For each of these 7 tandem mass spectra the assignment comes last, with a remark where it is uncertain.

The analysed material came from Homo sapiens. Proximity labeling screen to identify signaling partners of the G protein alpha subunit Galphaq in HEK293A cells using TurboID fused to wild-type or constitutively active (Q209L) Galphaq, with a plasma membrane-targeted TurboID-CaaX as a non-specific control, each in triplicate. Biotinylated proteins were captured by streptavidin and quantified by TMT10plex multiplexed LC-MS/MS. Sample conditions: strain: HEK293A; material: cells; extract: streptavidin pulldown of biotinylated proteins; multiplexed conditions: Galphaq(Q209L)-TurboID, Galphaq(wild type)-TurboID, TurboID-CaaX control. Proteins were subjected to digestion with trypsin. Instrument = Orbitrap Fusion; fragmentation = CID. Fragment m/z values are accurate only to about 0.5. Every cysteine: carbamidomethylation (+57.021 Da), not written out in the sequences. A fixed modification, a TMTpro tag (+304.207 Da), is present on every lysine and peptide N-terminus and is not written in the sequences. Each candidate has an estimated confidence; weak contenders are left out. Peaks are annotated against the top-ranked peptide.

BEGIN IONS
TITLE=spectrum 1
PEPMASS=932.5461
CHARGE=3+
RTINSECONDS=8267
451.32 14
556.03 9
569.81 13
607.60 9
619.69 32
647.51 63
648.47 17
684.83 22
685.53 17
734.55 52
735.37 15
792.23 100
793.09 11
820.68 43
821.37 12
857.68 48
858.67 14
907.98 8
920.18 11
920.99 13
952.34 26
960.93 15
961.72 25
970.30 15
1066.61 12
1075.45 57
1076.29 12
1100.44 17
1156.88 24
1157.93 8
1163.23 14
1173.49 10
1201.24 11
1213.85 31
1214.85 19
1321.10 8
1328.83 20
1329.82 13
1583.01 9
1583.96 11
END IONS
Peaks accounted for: -
Assignment: unidentified

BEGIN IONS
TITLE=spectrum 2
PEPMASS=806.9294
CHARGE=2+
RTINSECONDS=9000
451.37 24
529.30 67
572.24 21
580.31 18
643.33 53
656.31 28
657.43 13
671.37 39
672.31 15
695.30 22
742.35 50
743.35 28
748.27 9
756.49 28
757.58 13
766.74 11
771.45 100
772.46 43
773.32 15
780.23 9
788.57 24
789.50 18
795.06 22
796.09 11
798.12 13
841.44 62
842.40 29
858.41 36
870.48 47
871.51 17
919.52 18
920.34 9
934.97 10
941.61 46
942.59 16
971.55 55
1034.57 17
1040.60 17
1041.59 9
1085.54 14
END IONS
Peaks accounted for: -
Assignment: none found

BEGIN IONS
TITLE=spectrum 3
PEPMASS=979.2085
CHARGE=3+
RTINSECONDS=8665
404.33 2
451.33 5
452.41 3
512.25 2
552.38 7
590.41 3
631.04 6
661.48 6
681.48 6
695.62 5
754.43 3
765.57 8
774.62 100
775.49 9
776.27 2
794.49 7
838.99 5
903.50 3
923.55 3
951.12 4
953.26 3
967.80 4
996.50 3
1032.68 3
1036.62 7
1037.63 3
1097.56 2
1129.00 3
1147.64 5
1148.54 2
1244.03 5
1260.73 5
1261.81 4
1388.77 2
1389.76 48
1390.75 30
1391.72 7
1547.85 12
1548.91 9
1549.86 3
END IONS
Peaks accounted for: -
Assignment: no reliable match

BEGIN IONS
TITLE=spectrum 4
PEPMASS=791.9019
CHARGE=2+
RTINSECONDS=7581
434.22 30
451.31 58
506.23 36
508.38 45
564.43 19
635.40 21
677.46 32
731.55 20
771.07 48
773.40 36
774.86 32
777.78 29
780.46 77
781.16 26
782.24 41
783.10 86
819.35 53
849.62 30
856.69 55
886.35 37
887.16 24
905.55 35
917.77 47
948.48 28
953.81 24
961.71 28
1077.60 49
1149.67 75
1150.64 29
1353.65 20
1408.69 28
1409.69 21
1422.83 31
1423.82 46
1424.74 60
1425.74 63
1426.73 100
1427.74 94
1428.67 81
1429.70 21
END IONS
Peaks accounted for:
ion	m/z
y4	506.23
y5 +E	635.40
y8 +NIV	961.71
y10 +GM	1149.67
b1 +E	434.22
b5	849.62
b6 +V	948.48
b7 +E	1077.60
b10 +AME	1408.69
precursor-18^2+	783.10
y10 M+1	1150.64
b10 M+1	1409.69
Assignment: EGMNIVEAMER [0.80]

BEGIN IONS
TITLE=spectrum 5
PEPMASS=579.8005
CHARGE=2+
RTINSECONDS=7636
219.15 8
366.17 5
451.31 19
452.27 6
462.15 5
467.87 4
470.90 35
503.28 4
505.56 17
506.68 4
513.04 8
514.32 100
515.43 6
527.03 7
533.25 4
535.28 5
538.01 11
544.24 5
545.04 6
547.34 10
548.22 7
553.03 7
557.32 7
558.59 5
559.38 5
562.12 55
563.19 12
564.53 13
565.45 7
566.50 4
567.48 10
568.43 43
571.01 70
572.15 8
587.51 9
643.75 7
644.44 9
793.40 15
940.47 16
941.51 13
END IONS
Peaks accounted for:
ion	m/z
y2 +SL	219.15
y3 +F	366.17
b5	793.40
b6 +F	940.47
y5-18	533.25
precursor-18^2+	571.01
Assignment: TSDGQFSL [0.40]

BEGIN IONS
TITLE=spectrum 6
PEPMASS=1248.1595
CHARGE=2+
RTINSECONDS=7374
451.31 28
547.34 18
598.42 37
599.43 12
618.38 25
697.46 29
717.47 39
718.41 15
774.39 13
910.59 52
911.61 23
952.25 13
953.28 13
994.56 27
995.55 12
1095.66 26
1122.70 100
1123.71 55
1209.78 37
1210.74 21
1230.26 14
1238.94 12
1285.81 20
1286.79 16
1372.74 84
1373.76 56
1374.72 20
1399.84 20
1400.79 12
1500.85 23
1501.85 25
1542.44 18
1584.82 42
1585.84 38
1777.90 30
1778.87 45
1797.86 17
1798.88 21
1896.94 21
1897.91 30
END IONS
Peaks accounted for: -
Assignment: unassigned

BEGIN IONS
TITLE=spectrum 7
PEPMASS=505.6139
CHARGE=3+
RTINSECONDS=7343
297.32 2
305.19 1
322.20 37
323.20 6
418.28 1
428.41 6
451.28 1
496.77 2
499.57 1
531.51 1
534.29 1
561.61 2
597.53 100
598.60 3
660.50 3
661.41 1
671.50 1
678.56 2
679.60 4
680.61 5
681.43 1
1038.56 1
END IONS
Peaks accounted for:
ion	m/z
y2 +FR	322.20
y6^2+	428.41
b3 +ILE	660.50
b7^2+	597.53
b3 M+1	661.41
Assignment: ILEFDRDFR [0.80]